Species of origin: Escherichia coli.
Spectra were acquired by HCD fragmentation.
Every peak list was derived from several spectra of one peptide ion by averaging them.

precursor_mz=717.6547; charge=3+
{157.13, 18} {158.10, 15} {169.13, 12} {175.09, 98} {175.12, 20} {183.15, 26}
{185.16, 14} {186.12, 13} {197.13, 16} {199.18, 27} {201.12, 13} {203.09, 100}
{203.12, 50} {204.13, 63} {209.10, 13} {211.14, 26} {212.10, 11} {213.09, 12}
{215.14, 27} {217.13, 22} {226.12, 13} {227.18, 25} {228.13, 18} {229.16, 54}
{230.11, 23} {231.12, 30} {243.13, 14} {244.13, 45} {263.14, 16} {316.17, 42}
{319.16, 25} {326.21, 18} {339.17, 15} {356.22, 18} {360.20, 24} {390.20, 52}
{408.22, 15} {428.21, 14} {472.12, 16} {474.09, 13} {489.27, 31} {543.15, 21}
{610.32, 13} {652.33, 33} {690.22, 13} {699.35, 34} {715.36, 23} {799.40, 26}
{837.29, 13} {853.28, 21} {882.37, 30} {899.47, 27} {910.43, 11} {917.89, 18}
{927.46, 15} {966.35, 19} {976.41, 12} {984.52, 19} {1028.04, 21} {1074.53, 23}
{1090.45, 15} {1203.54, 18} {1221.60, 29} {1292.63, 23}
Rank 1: MALAP(+15.99)C(+119.00)HAFFQFYVADGK (prob. 80%) or MALAPC(+119.00)H(+15.99)AFFQFYVADGK (prob. 20%)
Source protein: Thymidylate synthase (thyA, P0A884); Protein positions: 141-158; Organism: Escherichia coli
Labelled peaks (best match): 204.13 y2; 319.16 y3; 390.20 y4; 489.27 y5; 652.33 y6; 799.40 y7; 927.46 y8; 1074.53 y9; 1221.60 y10; 1292.63 y11; 715.36 y12^2; 203.09 b2; 316.17 b3; 186.12 y2-18; 910.43 y8-17; 175.09 a2